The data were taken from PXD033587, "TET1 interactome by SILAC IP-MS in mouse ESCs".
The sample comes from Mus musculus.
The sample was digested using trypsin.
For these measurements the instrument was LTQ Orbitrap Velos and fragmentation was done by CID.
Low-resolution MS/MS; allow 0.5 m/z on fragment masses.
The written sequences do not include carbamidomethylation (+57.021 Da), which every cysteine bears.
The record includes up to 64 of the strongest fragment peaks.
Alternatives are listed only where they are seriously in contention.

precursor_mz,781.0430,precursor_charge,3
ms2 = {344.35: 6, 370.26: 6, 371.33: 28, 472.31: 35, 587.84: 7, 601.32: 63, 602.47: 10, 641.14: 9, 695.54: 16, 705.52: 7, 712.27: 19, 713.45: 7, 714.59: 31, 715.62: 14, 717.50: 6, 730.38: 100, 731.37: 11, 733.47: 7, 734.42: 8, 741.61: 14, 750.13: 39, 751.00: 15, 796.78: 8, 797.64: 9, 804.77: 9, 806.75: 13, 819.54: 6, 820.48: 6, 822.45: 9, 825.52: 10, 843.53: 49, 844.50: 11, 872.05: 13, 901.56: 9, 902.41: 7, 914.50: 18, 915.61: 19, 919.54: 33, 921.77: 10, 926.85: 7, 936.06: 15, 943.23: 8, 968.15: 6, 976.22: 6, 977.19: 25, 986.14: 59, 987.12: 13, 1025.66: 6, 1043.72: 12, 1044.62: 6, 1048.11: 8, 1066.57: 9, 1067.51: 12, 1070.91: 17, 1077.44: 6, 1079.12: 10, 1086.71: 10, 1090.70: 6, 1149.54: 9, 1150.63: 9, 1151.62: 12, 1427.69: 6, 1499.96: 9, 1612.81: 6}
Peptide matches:
- VASNPYTWFTMEALEETWR(+10) (confidence 0.99)
Molecular formula: C101[13C]6H151N21[15N]4O32S
Matched intensity: 67%
Bonds covered: 12 of 18
Protein match: Spectrin alpha chain, non-erythrocytic 1 (Sptan1, P16546)
Residues: 2162-2180
Species: Mus musculus
Explained peaks:
730.38: y5+
601.32: y4+
986.14: b17++
843.53: y6+
750.13: b13++
472.31: y3+
919.54: b8+
714.59: b12++
371.33: y2+
977.19: b17-H2O++ or y15-NH3++
712.27: y11++ or y5-H2O+
914.50: y7+
806.75: b14++
1043.72: y8+
731.37: y5+ isotope
844.50: y6+ isotope
1079.12: b18++
825.52: y6-H2O+
602.47: y4+ isotope
901.56: b8-H2O+
1150.63: b10-NH3+
641.14: b11-H2O++
797.64: b14-H2O++
804.77: y12++
1066.57: b9+
733.47: b7+
587.84: y9++
344.35: a4+
1025.66: y8-H2O+
1044.62: y8+ isotope
1427.69: b12+